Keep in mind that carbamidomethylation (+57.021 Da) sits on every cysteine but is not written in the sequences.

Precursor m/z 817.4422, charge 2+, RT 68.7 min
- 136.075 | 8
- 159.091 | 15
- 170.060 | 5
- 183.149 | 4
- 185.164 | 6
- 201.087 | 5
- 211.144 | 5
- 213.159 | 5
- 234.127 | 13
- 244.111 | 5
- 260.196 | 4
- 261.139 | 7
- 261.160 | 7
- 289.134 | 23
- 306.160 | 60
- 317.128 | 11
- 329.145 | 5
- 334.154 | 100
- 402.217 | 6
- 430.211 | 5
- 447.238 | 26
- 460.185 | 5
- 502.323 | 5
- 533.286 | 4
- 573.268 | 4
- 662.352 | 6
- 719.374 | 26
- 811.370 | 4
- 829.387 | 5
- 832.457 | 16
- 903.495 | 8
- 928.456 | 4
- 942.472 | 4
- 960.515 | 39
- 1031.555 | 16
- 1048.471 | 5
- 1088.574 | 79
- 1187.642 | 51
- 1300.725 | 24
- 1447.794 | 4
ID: WFIVGAGAIGCELLK - 0.99
Modified residues: only the fixed ones
Formula: C77H120N18O19S
Monoisotopic mass: 1632.8698 Da
Bond coverage: 12 of 14
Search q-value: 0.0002
Source protein: E1 ubiquitin-activating enzyme (Uba1, Q8T0L3)
Species: Drosophila melanogaster
Neutral mass: 1632.870 Da
Order not shown by the fragments: E12-L13, L14-K15
Peak identities:
| m/z | ion |
|---|---|
| 334.154 | b2 |
| 1088.574 | y11 |
| 306.160 | a2 |
| 1187.642 | y12 |
| 960.515 | y9 |
| 719.374 | y6 |
| 447.238 | b3 |
| 1300.725 | y13 |
| 832.457 | y7 |
| 1031.555 | y10 |
| 159.091 | immonium W |
| 903.495 | y8 |
| 261.160 | internal FI |
| 185.164 | internal IV-CO |
| 662.352 | y5 |
| 502.323 | y4 |
| 460.185 | internal IGCE |
| 213.159 | internal IV |
| 1447.794 | y14 |
| 260.196 | y2 |

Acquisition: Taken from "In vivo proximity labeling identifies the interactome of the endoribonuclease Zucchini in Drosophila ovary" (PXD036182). Organism of origin: Drosophila melanogaster. Digestion protease: trypsin. Instrument = Orbitrap Eclipse; fragmentation = HCD.